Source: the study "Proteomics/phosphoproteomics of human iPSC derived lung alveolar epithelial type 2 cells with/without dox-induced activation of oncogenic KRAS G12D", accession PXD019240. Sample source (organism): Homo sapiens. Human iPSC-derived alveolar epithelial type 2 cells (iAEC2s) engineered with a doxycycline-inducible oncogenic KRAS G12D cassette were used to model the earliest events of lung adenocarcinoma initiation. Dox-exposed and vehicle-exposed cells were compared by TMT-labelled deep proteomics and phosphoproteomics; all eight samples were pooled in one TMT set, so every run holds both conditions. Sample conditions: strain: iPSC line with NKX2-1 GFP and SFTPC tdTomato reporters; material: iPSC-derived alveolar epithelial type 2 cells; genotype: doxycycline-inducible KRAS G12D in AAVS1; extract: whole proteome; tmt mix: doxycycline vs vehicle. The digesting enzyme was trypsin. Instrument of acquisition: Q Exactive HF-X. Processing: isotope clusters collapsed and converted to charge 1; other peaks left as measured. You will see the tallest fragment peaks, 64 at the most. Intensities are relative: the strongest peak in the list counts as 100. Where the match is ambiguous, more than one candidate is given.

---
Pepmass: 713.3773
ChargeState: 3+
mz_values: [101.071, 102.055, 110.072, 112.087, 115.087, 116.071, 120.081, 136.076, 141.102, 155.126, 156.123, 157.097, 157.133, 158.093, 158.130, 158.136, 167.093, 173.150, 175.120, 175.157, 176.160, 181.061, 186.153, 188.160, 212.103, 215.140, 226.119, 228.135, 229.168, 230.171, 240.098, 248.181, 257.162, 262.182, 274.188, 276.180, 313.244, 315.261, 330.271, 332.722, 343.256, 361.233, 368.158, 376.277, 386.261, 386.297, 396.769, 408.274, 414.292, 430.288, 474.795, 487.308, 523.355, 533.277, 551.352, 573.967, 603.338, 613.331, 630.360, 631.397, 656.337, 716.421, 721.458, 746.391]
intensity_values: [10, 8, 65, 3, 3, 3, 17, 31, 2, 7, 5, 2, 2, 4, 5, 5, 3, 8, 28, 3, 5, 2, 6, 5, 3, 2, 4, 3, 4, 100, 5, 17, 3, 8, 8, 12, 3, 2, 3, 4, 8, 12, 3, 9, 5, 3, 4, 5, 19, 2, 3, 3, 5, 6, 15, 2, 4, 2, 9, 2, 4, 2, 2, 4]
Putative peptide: [TMT6plex]-TSDVGGYYYEK[TMT6plex]IER
Conf.: low, 60%
Other contenders: something unlisted (low, 40%)
Labelled peaks: [(102.055, "Imm-E"), (112.087, "Imm-R-NH3"), (136.076, "Imm-Y"), (158.093, "y1-NH3"), (175.120, "y1"), (230.171, "intact tag"), (533.277, "b3"), (746.391, "b6")]